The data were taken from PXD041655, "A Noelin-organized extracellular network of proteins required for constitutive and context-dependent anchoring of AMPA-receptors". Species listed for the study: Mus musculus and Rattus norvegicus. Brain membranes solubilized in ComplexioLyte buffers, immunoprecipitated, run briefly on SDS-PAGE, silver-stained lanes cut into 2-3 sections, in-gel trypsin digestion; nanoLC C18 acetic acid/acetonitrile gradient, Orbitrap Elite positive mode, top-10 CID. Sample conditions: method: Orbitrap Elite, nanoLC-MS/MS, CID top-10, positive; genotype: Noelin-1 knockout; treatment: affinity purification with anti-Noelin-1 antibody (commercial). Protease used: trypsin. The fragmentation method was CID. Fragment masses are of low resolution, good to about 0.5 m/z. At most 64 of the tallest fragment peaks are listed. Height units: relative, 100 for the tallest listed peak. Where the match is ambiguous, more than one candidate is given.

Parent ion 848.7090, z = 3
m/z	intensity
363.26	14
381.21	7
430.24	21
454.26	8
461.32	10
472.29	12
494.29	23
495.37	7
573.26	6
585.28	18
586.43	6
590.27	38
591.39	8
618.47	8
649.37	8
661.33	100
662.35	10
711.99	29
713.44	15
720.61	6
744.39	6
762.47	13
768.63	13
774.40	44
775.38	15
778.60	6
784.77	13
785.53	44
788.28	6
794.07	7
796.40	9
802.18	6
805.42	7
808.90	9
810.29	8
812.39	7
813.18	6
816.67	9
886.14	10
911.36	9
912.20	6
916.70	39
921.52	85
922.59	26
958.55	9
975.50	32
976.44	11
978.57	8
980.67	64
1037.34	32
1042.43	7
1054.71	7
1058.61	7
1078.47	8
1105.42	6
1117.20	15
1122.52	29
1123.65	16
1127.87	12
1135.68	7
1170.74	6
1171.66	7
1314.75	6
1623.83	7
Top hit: [-17.0265]-QVTC[+57.0215]LQDFFGDDDVFIAC[+57.0215]GPEK
Est. probability: 0.99
Modified residues: cyclisation to pyroglutamate on the N-terminus, carbamidomethylation on C4 and carbamidomethylation on C18
Elemental formula: C112H162N26O38S2
Calculated mass: 2543.0985 Da
Precursor error: +2.6 ppm
Share of listed intensity explained: 74%
Bonds covered: 12 of 21
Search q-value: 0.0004
Precursor neutral mass: 2543.105 Da
Stretches of unproven order: Q1-T3, D7-F8, G10-D12, D13-V14, G19-K22
Assignments: 430.24 is y4 | 590.27 is y5 | 661.33 is y6 | 774.40 is y7 | 921.52 is y8 | 461.32 is y8(2+) | 1135.68 is y10 | 711.99 is y13(2+) | 785.53 is y14(2+) | 916.70 is y16(2+) | 980.67 is y17(2+) | 1037.34 is y18(2+) | 1117.20 is y19(2+) | 472.29 is b4 | 585.28 is b5 | 713.44 is b6 | 975.50 is b8 | 1122.52 is b9 | 1623.83 is b14 | 812.39 is b14(2+) | 886.14 is b15(2+) | 573.26 is y5-NH3 | 454.26 is b4-H2O | 810.29 is b7-H2O | 1105.42 is b9-NH3 | 586.43 is b5+i | 591.39 is y5+i | 662.35 is y6+i | 775.38 is y7+i | 922.59 is y8+i | 976.44 is b8+i | 1123.65 is b9+i